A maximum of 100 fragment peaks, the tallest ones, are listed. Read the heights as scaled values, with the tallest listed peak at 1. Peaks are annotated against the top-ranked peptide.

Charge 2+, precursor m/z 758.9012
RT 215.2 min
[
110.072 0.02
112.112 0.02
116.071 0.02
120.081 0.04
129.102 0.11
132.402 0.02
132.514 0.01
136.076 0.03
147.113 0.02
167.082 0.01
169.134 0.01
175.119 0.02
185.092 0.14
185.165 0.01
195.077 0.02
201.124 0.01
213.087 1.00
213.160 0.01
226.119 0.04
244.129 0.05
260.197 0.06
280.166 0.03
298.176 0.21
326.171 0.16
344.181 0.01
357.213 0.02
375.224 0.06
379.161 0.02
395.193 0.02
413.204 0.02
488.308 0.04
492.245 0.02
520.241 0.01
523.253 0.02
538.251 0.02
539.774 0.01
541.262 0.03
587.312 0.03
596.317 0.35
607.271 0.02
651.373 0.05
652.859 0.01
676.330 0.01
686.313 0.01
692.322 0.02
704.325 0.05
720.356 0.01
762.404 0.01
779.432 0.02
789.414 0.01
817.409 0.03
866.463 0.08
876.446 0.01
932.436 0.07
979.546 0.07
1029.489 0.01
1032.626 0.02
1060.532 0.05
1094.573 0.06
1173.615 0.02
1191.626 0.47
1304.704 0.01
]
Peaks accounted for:
260.197: y2 +KL
375.224: y3 +D
488.308: y4 +L
651.373: y5 +Y
779.432: y6 +Q
866.463: y7 +S
979.546: y8 +L
1094.573: y9 +D
1191.626: y10 +P
596.317: y10^2
1304.704: y11 +L
652.859: y11^2
213.087: b2 +[Delta:H(2)C(2)]-EG
326.171: b3 +L
538.251: b5 +PD
1029.489: b9
357.213: y3-18
762.404: y6-17
1173.615: y10-18
587.312: y10-18^2
195.077: b2-18
520.241: b5-18
720.356: b7-18
185.092: a2
298.176: a3
201.124: internal-LS
244.129: internal-DK
379.161: internal-SQY
413.204: internal-PDLS
492.245: internal-LSQY
541.262: internal-PDLSQ
704.325: internal-PDLSQY
136.076: Y immonium
Candidate: [Delta:H(2)C(2)]-EGLPDLSQYLDKL - 0.85
Modifications: an acetaldehyde adduct on the N-terminus
Precursor error: +3.8 ppm
Matched intensity: 82%
Cleavages seen: 10 of 12
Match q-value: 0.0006
Observed mass: 1515.788 Da
Order taken from the database: E1-G2, K12-L13

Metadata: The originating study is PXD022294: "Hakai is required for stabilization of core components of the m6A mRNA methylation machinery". The sample under study is from Drosophila melanogaster. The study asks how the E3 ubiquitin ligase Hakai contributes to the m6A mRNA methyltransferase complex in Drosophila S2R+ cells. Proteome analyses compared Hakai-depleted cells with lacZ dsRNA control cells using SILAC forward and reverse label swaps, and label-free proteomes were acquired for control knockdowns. Experimental condition: strain: S2R+; material: cells; genotype: control knockdown (lacZ dsRNA). The peptides come from proteins digested with trypsin. Instrument: Q Exactive Plus; fragmentation: HCD.